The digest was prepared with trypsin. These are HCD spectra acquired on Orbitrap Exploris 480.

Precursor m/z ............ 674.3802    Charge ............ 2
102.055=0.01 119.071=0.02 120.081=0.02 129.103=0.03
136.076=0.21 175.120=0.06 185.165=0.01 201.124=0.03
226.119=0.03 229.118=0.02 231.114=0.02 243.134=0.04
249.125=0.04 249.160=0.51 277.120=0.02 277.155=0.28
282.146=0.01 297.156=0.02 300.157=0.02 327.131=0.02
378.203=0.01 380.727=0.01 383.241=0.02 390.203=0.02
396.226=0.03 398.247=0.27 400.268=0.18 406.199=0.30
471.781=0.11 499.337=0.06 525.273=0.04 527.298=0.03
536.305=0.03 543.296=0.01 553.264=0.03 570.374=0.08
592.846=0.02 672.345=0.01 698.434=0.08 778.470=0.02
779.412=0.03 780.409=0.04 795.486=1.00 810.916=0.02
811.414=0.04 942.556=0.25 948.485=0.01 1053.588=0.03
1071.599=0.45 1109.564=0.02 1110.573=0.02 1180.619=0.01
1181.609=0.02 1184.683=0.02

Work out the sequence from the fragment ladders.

Precursor at m/z 674.3802 and 2+, hence neutral mass 1346.746 Da.

y-ion series, C-terminus onward, starting at 19.018 (water plus a proton):
y1 175.120: +156.102 = R
y3 400.268: +225.148 = a gap that fits K + P (order open)
y4 499.337: +99.069 = V
y5 570.374: +71.037 = A
y6 698.434: +128.060 = Q
y7 795.486: +97.052 = P
y8 942.556: +147.070 = F
y9 1071.599: +129.043 = E
y10 1184.683: +113.084 = L/I
How far from the last y ion to MH+? 163.07 = Y

The b ladder begins at 1.007 (a proton) and is read from the N-terminus:
b2 277.155: +276.148 = a gap that fits L/I + Y (order open)
b3 406.199: +129.044 = E
b4 553.264: +147.065 = F
b(n) 948.485: +395.221 = an open gap
The gap from the last b ion to the whole peptide (MH+, less water) is 381.26, which corresponds to an open gap

Together the steps give YLEFPQAV<225.148>R, with each open stretch written as its mass. Mass does not tell L from I, so L stands for either.

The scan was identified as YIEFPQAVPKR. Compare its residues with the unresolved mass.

225.148 Da is PK, whose residues add up to 225.148.
Total: 1346.735 Da calculated, 1346.746 Da from the precursor.

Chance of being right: 99%
Interpreted peaks: 102.055 is immonium E, 120.081 is immonium F, 136.076 is immonium Y, 175.120 is y1, 226.119 is internal-PQ, 243.134 is internal-IE, 249.125 is internal-EF-CO, 249.160 is a2, 277.120 is internal-EF, 277.155 is b2, 297.156 is internal-PQA, 378.203 is a3, 383.241 is y3-NH3, 390.203 is internal-IEF, 396.226 is internal-PQAV, 398.247 is y7++, 400.268 is y3, 406.199 is b3, 471.781 is y8++, 499.337 is y4, 525.273 is a4, 527.298 is y9-H2O++, 536.305 is y9++, 553.264 is b4, 570.374 is y5, 592.846 is y10++, 698.434 is y6, 795.486 is y7, 942.556 is y8, 948.485 is b8, 1053.588 is y9-H2O, 1071.599 is y9, 1184.683 is y10